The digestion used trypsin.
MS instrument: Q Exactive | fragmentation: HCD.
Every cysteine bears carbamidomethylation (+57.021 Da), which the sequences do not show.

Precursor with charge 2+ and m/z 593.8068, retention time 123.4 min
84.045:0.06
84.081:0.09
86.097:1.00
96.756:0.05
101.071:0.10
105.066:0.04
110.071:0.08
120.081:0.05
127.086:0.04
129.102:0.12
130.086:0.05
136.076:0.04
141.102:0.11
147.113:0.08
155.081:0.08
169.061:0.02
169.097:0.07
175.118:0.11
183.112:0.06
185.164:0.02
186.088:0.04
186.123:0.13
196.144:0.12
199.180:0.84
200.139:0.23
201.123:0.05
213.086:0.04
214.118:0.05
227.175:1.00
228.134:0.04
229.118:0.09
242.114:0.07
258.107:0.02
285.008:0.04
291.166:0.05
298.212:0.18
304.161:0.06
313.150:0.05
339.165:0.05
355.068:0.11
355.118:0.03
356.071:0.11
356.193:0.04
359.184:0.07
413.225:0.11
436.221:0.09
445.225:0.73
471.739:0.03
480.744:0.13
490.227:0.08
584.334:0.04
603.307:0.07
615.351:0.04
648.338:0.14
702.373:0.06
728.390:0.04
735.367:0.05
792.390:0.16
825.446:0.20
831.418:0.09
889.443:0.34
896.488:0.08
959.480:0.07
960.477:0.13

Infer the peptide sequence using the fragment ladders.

Precursor at m/z 593.8068 and 2+, hence neutral mass 1185.599 Da.

y ladder from the C-terminus, baseline water + proton = 19.018:
y1 175.118: +156.100 = R
y2 304.161: +129.043 = E
y? 490.227: +186.066 = possibly W, or A + D, or E + G
y? 603.307: +113.080 = L/I
y? 702.373: +99.066 = V
y? 831.418: +129.045 = E
y? 959.480: +128.062 = Q
From: last y ion; to: whole peptide (MH+); difference: 227.13 = possibly A + R, or L/I + N, or Q + V

The b series is read from the N-terminus and starts from a proton (1.007):
b2 228.134: +227.127 = possibly A + R, or L/I + N, or Q + V
b3 356.193: +128.059 = Q

Partial sequence: (227.127 Da)QEVL(186.066 Da)ER. Any L could be I.

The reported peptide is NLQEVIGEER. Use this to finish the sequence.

The gap of 227.127 is NL, calculated 227.127.
The gap of 186.066 is GE, calculated 186.064.
Whole peptide: calculated 1185.599 Da, measured 1185.599.

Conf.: near certain, 99%
Peak labels: y(1) 175.12, y(2) 304.16, y(4) 490.23, y(5) 603.31, y(6) 702.37, y(7) 831.42, y(8) 959.48, b(2) 228.13, b(3) 356.19, b(3)-NH3 339.17, a(2) 200.14, imm. E-H2O 84.05, imm. L/I 86.10, imm. Q 101.07
Probable co-eluting peptide: ILAPGSPM(ox)ISGK, charge 2, m/z 593.83; its peaks: y(1) 147.11, b(2) 227.18, y(3) 291.17, b(3) 298.21, y(6) 648.34, y(7) 735.37, y(8) 792.39, y(9) 889.44, b(9) 896.49, y(10) 960.48